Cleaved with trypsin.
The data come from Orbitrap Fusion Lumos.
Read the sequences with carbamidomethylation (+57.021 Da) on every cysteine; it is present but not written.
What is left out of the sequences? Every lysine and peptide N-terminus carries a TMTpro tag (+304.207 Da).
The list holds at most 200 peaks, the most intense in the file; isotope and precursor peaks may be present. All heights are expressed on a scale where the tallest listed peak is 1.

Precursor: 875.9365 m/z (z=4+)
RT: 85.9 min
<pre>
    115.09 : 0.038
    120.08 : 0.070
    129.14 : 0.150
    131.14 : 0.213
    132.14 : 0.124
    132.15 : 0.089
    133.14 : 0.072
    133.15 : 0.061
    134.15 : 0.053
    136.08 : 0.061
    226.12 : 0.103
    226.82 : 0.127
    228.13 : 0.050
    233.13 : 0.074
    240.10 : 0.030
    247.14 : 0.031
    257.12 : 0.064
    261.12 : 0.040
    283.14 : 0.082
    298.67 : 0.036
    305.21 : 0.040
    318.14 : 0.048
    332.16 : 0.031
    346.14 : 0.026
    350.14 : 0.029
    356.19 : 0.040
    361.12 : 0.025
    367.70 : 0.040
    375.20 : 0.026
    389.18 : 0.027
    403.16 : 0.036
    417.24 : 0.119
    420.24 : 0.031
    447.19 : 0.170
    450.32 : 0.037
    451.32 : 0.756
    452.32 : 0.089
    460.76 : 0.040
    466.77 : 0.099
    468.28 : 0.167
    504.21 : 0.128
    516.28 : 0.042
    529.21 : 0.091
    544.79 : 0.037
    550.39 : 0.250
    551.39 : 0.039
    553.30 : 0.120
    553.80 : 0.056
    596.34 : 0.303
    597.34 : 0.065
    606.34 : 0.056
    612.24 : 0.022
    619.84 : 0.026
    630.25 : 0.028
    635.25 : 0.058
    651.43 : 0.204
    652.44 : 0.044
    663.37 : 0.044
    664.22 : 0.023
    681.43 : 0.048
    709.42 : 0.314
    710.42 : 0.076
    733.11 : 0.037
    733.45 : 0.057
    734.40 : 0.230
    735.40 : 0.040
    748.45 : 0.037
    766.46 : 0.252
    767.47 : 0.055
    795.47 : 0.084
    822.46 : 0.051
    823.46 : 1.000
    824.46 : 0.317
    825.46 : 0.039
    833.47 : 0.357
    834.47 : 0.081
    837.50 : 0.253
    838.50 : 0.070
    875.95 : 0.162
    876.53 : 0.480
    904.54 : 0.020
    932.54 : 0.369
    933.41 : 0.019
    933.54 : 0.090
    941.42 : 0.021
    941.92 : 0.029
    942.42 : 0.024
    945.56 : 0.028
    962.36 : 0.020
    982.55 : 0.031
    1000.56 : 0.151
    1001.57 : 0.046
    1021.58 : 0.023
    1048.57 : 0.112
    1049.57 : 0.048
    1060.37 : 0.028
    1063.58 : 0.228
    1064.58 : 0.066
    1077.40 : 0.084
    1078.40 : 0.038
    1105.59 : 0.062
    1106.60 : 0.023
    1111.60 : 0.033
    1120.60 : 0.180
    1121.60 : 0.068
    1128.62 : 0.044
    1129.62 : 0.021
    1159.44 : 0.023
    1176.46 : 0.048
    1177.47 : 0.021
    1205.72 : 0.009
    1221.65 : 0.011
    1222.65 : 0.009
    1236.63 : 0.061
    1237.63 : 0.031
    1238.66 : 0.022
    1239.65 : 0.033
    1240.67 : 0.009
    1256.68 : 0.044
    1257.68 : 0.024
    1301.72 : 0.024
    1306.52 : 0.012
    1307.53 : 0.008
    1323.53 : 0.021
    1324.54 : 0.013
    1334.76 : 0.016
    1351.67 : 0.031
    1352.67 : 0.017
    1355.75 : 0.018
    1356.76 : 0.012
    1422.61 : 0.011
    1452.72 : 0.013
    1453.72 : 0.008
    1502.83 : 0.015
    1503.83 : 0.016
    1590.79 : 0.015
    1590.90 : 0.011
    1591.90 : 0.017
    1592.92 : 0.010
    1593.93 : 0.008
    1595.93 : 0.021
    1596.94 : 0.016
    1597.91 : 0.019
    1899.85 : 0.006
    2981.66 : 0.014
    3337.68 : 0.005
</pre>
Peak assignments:
- immonium F, 120.08
- reporter, 129.14
- reporter, 131.14
- reporter, 132.14
- reporter, 132.15
- reporter, 133.14
- reporter, 133.15
- reporter, 134.15
- immonium Y, 136.08
- PQ internal, 226.12
- LN internal, 228.13
- VF internal, 247.14
- QQ internal, 257.12
- PQG internal, 283.14
- tag ion, 305.21
- MDV internal, 346.14
- YAD internal, 350.14
- QLN internal, 356.19
- NMD internal, 361.12
- FVQ internal, 375.20
- y1, 451.32
- y1 isotope, 452.32
- b1, 468.28
- PQGMD internal, 529.21
- y2, 550.39
- y2 isotope, 551.39
- b2, 596.34
- b2 isotope, 597.34
- y8-H2O++, 619.84
- PQGMDT internal, 630.25
- y3, 651.43
- y3 isotope, 652.44
- a3, 681.43
- b3, 709.42
- b3 isotope, 710.42
- y4-H2O, 748.45
- y4, 766.46
- y4 isotope, 767.47
- a4, 795.47
- b4, 823.46
- b4 isotope, 824.46
- b4 2nd isotope, 825.46
- y5, 837.50
- y5 isotope, 838.50
- y6-H2O, 982.55
- y6, 1000.56
- y6 isotope, 1001.57
- b6, 1048.57
- b6 isotope, 1049.57
- b7, 1105.59
- b7 isotope, 1106.60
- y7-NH3, 1111.60
- y7, 1128.62
- y7 isotope, 1129.62
- b8, 1236.63
- b8 isotope, 1237.63
- y8-H2O, 1238.66
- y8-NH3, 1239.65
- y8-NH3 isotope, 1240.67
- y8, 1256.68
- y8 isotope, 1257.68
- b9, 1351.67
- b9 isotope, 1352.67
- y9, 1355.75
- y9 isotope, 1356.76
- b10, 1452.72
- b10 isotope, 1453.72
- b14, 1899.85
Top candidate: YQLNPQGMDTSNMDVFVQQYADTVK (confident, 99%)
PTMs: only the fixed ones | Monoisotopic mass: 3499.7249 Da | Error: -2.3 ppm | Stretches of unproven order: P5-Q6, S11-D14, V15-F16